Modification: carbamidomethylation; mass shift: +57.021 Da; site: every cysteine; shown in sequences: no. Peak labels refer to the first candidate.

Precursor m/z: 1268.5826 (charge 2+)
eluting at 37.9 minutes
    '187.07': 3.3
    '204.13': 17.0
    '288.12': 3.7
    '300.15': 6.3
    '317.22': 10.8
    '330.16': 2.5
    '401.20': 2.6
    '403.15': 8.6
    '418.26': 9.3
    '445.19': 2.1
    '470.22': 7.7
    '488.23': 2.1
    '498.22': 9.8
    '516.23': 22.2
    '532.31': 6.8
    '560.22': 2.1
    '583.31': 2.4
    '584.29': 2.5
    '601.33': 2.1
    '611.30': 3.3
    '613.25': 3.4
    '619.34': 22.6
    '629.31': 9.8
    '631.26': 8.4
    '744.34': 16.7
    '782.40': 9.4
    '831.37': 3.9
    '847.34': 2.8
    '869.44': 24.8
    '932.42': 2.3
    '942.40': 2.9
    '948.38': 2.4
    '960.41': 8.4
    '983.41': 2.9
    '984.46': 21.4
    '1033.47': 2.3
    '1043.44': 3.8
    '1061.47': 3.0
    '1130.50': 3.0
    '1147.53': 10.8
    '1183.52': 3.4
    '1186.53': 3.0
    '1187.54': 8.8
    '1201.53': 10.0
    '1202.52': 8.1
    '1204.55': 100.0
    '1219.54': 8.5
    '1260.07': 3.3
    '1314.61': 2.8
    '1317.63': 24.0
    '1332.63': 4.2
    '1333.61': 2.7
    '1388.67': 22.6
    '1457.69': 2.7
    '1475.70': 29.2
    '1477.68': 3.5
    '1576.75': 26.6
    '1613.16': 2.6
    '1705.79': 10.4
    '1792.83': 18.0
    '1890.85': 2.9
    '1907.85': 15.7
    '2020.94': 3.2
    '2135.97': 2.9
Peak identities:
| m/z | ion |
|---|---|
| 204.13 | y2 |
| 317.22 | y3 |
| 418.26 | y4 |
| 532.31 | y5 |
| 619.34 | y6 |
| 782.40 | y7 |
| 869.44 | y8 |
| 984.46 | y9 |
| 1147.53 | y10 |
| 1204.55 | y11 |
| 1317.63 | y12 |
| 1388.67 | y13 |
| 1475.70 | y14 |
| 1576.75 | y15 |
| 1705.79 | y16 |
| 1792.83 | y17 |
| 1907.85 | y18 |
| 2020.94 | y19 |
| 2135.97 | y20 |
| 1183.52 | y22^2 |
| 300.15 | b3 |
| 401.20 | b4 |
| 516.23 | b5 |
| 629.31 | b6 |
| 744.34 | b7 |
| 831.37 | b8 |
| 960.41 | b9 |
| 1061.47 | b10 |
| 1219.54 | b12 |
| 1332.63 | b13 |
| 601.33 | y6-H2O |
| 1186.53 | y11-H2O |
| 1187.54 | y11-NH3 |
| 1457.69 | y14-H2O |
| 498.22 | b5-H2O |
| 611.30 | b6-H2O |
| 942.40 | b9-H2O |
| 1043.44 | b10-H2O |
| 1130.50 | b11-H2O |
| 1201.53 | b12-H2O |
| 1314.61 | b13-H2O |
| 488.23 | a5 |
| 932.42 | a9 |
| 1033.47 | a10 |
| 1260.07 | precursor-NH3^2 |
| 187.07 | internal GE |
| 288.12 | internal GET |
| 330.16 | internal TDL |
| 403.15 | internal GETD |
| 445.19 | internal TDLD |
Putative peptide: IGETDLDSETSAIGYDSYSNTLGK
Match confidence: 0.99
Formula: C107H166N26O45 | Calculated monoisotopic mass: 2535.1500 Da | Share of listed intensity explained: 91% | Backbone bonds with an ion: 21 of 23 | Taxon: Nezara viridula | Neutral mass: 2535.151 Da | Stretches of unproven order: I1-G2, G23-K24

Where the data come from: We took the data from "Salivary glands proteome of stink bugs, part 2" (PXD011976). Origin (species): Nezara viridula. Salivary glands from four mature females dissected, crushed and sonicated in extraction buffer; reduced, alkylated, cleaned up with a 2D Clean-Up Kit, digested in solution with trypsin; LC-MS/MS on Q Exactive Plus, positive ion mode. Sample conditions: material: salivary glands; sex and stage: mature female; extract: soluble protein extract, trypsin digest. Digestion protease: trypsin. The peptides were measured on Q Exactive Plus.